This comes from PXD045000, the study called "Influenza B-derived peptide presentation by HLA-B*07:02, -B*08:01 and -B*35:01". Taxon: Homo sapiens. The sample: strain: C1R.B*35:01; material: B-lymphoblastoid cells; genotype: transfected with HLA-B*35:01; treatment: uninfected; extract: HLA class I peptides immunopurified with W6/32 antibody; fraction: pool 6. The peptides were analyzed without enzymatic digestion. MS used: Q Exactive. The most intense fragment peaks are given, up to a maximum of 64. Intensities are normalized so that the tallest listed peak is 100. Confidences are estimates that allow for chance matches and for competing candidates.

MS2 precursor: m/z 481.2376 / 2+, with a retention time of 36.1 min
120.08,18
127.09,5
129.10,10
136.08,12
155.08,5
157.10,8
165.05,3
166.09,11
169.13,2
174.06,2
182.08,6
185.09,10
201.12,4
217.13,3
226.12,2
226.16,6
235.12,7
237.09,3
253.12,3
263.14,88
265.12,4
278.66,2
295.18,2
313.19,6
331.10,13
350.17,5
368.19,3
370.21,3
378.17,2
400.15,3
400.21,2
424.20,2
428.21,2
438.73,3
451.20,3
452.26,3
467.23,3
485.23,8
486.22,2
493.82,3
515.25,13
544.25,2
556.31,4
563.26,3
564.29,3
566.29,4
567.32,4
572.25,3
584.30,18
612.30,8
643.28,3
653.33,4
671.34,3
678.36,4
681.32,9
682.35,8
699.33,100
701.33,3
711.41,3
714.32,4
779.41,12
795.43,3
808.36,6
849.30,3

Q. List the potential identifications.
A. SPKGDVDPF [confident, 99%]

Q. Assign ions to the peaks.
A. {"immonium F": 120.08, "a2": 157.10, "y1": 166.09, "b2": 185.09, "int(PK)": 226.16, "y2": 263.14, "b3-H2O": 295.18, "b3": 313.19, "b7 2+": 350.17, "b4": 370.21, "y3": 378.17, "b5-H2O": 467.23, "b5": 485.23, "a6": 556.31, "b6-H2O": 566.29, "b6": 584.30, "int(PKGDVD)": 612.30, "b7-H2O": 681.32, "b7": 699.33}

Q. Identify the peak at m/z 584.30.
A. m/z 584.30 represents b6, namely the first 6 residues (SPKGDV), charge 1+.

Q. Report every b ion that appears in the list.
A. b2, b3, b4, b5, b6 and b7.

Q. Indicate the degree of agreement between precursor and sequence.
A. Compared with the calculated m/z (481.2349), the error amounts to +5.6 ppm.

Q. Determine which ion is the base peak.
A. The peak at m/z 699.33 is assigned to b7, which represents the first 7 residues (SPKGDVD), charge 1+.